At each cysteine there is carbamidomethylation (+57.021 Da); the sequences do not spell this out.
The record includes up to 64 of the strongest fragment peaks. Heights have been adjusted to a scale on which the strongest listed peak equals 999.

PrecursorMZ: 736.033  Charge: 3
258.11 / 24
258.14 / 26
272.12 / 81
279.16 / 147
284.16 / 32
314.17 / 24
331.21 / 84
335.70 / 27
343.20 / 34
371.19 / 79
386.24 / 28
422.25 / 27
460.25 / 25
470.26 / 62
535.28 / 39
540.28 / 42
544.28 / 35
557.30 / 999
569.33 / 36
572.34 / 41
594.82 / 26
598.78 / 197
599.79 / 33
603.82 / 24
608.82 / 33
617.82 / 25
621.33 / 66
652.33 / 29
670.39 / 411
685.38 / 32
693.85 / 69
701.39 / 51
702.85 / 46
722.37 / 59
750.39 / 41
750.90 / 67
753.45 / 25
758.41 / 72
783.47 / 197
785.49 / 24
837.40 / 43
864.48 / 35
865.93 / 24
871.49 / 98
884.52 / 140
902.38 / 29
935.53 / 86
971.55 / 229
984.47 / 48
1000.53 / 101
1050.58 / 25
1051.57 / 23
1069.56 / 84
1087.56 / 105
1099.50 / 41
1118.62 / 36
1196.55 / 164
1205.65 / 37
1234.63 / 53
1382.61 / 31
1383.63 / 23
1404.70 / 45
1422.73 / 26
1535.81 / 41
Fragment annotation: 621.33 y5, 722.37 y6 +T, 837.40 y7 +D, 984.47 y8 +F, 1099.50 y9 +D, 1196.55 y10 +P, 598.78 y10²⁺, 1382.61 y12 +GE, 272.12 b3 +GVD, 371.19 b4 +V, 470.26 b5 +V, 569.33 b6 +V, 753.45 b8 +LA, 343.20 a4
Putative peptide: GVDVVVLAAGEPDFDTPDYVK
Conf.: firm, 99%
Other contenders: n/a
Formula: C100H152N22O34; Intensity explained: 19%; Cleavages seen: 12 of 20; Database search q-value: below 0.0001; Protein match: Aminotransferase (MXAN_3386, Q1D6Z0); Location: 29-49; Taxon: Myxococcus xanthus; Stretches of unproven order: G1-D3, L7-A8, G10-E11, P17-K21
Another precursor seems to contribute: KTGVSVEGIESFSTLIPEGVR (3+), giving 331.21 y3, 460.25 y4, 557.30 y5, 572.34 b6, 670.39 y6, 758.41 b8, 783.47 y7, 871.49 b9, 884.52 y8, 971.55 y9, 1000.53 b10, 1087.56 b11, 1118.62 y10, 1205.65 y11, 1234.63 b12, 1535.81 b15

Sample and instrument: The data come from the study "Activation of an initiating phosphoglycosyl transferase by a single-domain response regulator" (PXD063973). The sample was taken from Myxococcus xanthus DK 1622. Experimental condition: strain: DK1622 background; material: cells. Digest: trypsin. MS instrument: Orbitrap Exploris 480 | fragmentation: HCD.